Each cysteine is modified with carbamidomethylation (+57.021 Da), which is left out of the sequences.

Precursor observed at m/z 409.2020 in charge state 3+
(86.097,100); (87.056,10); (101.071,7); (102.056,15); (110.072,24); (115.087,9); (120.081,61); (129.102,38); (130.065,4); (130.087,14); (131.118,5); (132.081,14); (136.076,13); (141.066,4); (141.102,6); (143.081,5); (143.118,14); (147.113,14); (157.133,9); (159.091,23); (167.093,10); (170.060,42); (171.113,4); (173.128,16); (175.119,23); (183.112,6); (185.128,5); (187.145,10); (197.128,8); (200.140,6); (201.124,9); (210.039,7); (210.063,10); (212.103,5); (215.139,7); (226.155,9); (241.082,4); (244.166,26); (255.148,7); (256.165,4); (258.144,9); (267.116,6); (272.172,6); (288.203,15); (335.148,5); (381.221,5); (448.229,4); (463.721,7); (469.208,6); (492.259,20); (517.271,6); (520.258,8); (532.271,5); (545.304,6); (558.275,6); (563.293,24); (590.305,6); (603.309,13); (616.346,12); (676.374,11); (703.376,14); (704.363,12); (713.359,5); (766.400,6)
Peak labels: [(86.097, "immonium L/I"), (120.081, "immonium F"), (129.102, "y1-H2O"), (244.166, "y2"), (110.072, "immonium H"), (159.091, "immonium W"), (147.113, "y1"), (130.087, "y1-NH3"), (226.155, "y2-H2O"), (520.258, "y8^2"), (463.721, "y7^2"), (272.172, "a2"), (766.400, "y6"), (381.221, "y3")]
Proposed peptide: WLCTHFHPK
Confidence: 0.99
Formula: C58H80N16O12S
Calculated mass: 1224.5862 Da
Precursor mass error: -1.7 ppm
Explained intensity: 42%
Bond coverage: 6 of 8
From protein: Obg-like ATPase 1 (TGGT1_214350, A0A125YQA5)
Neutral mass: 1224.584 Da

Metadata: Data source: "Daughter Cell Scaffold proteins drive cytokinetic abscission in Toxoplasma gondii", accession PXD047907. This sample is of Toxoplasma gondii GT1 origin. The sample: material: tachyzoites. The proteins had been digested by trypsin. What were the spectra measured on? Q Exactive.